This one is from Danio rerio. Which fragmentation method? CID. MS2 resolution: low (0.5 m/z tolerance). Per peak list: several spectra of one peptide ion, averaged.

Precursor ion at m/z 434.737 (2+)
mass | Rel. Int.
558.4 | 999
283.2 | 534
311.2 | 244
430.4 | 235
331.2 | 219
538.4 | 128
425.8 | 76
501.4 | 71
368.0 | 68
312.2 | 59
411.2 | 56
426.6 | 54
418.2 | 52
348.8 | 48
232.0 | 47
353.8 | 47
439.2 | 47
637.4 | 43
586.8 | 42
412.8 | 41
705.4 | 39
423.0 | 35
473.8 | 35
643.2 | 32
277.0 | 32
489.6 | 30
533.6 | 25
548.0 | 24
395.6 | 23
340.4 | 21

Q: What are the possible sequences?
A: YFGAVVGR (99%)

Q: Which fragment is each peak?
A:
558.4 → y6
283.2 → a2
311.2 → b2
430.4 → y4
331.2 → y3
538.4 → b5
501.4 → y5
439.2 → b4
637.4 → b6
705.4 → y7

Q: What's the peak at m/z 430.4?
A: At m/z 430.4 the ion is y4, which denotes the last 4 residues (VVGR), charge 1+.

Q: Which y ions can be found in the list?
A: y3, y4, y5, y6 and y7.

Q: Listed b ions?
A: b2, b4, b5 and b6.